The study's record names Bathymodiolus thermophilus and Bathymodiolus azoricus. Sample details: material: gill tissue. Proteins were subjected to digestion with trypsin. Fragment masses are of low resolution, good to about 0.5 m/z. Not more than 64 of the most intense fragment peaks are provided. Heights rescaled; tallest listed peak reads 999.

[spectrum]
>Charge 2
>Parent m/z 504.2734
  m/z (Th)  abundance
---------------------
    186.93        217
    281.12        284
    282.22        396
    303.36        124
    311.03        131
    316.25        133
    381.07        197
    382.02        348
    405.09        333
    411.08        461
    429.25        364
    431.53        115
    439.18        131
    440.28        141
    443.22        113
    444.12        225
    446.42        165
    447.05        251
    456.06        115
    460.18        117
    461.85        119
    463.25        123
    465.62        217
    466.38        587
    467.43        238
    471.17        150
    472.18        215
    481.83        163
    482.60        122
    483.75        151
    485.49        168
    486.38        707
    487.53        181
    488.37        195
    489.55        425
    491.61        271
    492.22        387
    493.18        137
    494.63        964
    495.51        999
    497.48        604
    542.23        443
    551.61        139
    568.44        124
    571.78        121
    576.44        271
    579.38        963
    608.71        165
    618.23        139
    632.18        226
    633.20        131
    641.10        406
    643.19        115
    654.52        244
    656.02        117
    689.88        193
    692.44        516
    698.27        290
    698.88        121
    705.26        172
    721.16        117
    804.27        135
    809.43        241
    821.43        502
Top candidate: DAELIYVGK, 99%
Molecular formula: C46H74N10O15 | Mass error: -1.3 ppm | Bond coverage: 5 of 8 | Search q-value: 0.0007 | Residues the ladder does not order: D1-A2, V7-K9
Labelled peaks: 303.36 y3, 316.25 b3, 429.25 b4, 466.38 y4, 467.43 y4 iso1, 495.51 precursor-H2O²⁺, 542.23 b5, 579.38 y5, 692.44 y6, 705.26 b6, 821.43 y7